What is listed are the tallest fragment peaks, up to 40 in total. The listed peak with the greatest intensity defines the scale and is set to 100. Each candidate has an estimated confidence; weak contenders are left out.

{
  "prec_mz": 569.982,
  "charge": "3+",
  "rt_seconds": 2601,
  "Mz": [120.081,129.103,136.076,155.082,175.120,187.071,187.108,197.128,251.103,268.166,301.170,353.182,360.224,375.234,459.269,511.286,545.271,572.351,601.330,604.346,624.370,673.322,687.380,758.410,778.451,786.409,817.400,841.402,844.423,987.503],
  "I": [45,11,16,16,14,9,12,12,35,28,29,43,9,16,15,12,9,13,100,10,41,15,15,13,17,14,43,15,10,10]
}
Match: KDPIGLPGLSEPETVR, probability 0.99
Modifications: none
Monoisotopic mass: 1706.9203 Da
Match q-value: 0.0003
Stretches of unproven order: K1-G5, S10-E11, P12-E13, T14-V15
Fragment assignments: 601.33 is y5, 817.40 is y7, 624.37 is b6, 301.17 is y5^2, 268.17 is int. PIG, 778.45 is b8, 155.08 is int. PG, 375.23 is y3, 175.12 is y1, 758.41 is b15-18^2, 511.29 is b5, 987.50 is y9

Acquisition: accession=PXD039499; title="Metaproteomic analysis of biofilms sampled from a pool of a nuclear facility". Sample conditions: organism: biofilm bacterial community (Sphingomonas, Caulobacter, Acidovorax); material: biofilm scraped from pool wall; setting: storage pool for radioactive materials in a nuclear facility. Proteins were digested with trypsin. Source instrument: Q Exactive HF.